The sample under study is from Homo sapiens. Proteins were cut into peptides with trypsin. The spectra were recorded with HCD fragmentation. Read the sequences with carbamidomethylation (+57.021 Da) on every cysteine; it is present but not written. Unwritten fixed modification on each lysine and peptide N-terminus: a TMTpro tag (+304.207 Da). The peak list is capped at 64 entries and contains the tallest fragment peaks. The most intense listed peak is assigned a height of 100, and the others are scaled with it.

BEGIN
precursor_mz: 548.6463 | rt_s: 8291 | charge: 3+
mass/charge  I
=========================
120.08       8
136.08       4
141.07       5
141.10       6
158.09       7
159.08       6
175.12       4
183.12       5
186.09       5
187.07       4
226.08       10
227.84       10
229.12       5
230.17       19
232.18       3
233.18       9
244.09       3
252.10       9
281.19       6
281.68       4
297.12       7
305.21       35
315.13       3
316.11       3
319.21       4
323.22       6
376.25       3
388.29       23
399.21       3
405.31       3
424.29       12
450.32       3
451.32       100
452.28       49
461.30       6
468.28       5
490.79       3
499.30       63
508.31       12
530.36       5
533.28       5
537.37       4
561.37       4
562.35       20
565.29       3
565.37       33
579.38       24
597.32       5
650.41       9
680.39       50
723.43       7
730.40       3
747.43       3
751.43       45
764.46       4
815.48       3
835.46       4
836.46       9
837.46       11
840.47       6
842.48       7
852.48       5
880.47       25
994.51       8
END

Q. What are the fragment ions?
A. 451.32: y1 | 680.39: b3 | 452.28: b1 | 751.43: b4 | 305.21: cleaved tag | 565.37: b2 | 880.47: b5 | 579.38: y2 | 562.35: y2-NH3 | 424.29: a1 | 226.08: int. EN-H2O | 650.41: y3 | 120.08: Imm-F | 994.51: b6 | 723.43: a4 | 297.12: int. AEN-H2O | 158.09: int. NA-CO | 159.08: int. N(deam)A-CO | 186.09: int. NA | 852.48: a5 | 229.12: int. LN(deam) | 187.07: int. N(deam)A | 537.37: a2 | 764.46: y4 | 561.37: y2-H2O | 281.68: y2-NH3++ | 244.09: int. EN | 315.13: int. AEN | 316.11: int. N(deam)AE | 747.43: y4-NH3

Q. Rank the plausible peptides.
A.
  FLN(deam)AENAQK - very high, 99%

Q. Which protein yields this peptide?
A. Ran-specific GTPase-activating protein (RANBP1, P43487), residues 142 to 150.

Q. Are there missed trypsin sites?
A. Count: 0.

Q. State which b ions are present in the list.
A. b1, b2, b3, b4, b5 and b6.